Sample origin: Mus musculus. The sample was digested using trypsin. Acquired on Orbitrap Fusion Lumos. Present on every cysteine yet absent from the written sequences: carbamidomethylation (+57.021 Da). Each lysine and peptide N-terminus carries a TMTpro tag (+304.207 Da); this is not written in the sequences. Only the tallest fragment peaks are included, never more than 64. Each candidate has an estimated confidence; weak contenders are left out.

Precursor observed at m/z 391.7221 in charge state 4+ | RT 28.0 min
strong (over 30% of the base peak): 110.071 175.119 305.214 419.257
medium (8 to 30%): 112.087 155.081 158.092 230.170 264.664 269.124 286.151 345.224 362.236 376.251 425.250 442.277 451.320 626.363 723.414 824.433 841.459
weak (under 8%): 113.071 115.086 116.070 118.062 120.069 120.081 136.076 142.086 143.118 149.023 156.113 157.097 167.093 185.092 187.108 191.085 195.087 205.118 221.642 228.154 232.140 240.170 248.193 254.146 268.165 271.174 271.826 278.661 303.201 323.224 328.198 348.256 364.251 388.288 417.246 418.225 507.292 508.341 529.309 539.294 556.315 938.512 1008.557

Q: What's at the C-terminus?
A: R, arginine.

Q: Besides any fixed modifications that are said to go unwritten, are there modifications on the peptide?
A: The answer is no.

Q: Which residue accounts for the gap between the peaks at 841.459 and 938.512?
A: Peak-to-peak difference 97.053; matches proline (P), residue mass 97.053.

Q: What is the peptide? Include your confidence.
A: GGHERPPSPGLR
How sure: 99%

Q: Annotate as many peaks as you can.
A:
* 110.071 = imm H
* 112.087 = imm R-NH3
* 155.081 = int PG
* 157.097 = int PS-CO
* 158.092 = y1-NH3
* 167.093 = int GH-CO
* 175.119 = y1
* 185.092 = int PS
* 195.087 = int GH
* 221.642 = y4++
* 268.165 = int PGL
* 271.174 = y2-NH3
* 278.661 = b3++
* 286.151 = int ER
* 305.214 = intact tag
* 328.198 = y3-NH3
* 345.224 = y3
* 362.236 = b1
* 419.257 = b2
* 425.250 = y4-NH3
* 442.277 = y4
* 529.309 = y5
* 556.315 = b3
* 626.363 = y6
* 723.414 = y7
* 824.433 = b5-NH3
* 841.459 = b5
* 938.512 = b6
* 1008.557 = y9

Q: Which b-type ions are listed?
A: b1, b2, b3, b5 and b6.

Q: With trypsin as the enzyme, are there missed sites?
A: Missed sites: 0.

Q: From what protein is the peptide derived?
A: Pleckstrin homology-like domain family B member 1 (Phldb1, Q6PDH0), residues 318 to 329.